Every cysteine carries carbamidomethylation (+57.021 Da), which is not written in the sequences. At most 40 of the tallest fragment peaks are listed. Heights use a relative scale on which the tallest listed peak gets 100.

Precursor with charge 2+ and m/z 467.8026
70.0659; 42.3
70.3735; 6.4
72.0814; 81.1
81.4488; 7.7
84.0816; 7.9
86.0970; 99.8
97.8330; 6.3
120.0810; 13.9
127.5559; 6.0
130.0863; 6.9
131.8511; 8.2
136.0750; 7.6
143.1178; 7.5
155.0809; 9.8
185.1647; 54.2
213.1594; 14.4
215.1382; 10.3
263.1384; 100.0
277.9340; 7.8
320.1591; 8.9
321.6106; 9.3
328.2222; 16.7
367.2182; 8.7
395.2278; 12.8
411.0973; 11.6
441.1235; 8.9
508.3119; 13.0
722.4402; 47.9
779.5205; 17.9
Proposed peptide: VLTILFTK
How sure: good, 90%
Theoretical neutral mass: 933.5899 Da; Error: +0.8 ppm; Backbone bonds with an ion: 3 of 7; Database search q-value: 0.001; From protein: Uncharacterized protein (GSPATT00034717001, A0C372); Location: 10-17; Taxon: Paramecium tetraurelia; Precursor neutral mass: 933.591 Da; Stretches of unproven order: V1-L2, T3-I4, F6-K8
Identified fragments:
70.0659; 42.3 [unknown]
70.3735; 6.4 [unknown]
72.0814; 81.1 [immonium V]
81.4488; 7.7 [unknown]
84.0816; 7.9 [immonium K-NH3]
86.0970; 99.8 [immonium L/I]
97.8330; 6.3 [unknown]
120.0810; 13.9 [immonium F]
127.5559; 6.0 [unknown]
130.0863; 6.9 [y1-NH3]
131.8511; 8.2 [unknown]
136.0750; 7.6 [unknown]
143.1178; 7.5 [unknown]
155.0809; 9.8 [unknown]
185.1647; 54.2 [a2]
213.1594; 14.4 [b2]
215.1382; 10.3 [int. LT]
263.1384; 100.0 [unknown]
277.9340; 7.8 [unknown]
320.1591; 8.9 [unknown]
321.6106; 9.3 [unknown]
328.2222; 16.7 [int. LTI]
367.2182; 8.7 [unknown]
395.2278; 12.8 [y3]
411.0973; 11.6 [unknown]
441.1235; 8.9 [unknown]
508.3119; 13.0 [y4]
722.4402; 47.9 [y6]
779.5205; 17.9 [unknown]

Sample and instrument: This sample is of Paramecium tetraurelia origin. Peptides were produced with trypsin as the protease. What were the spectra measured on? timsTOF Pro 2.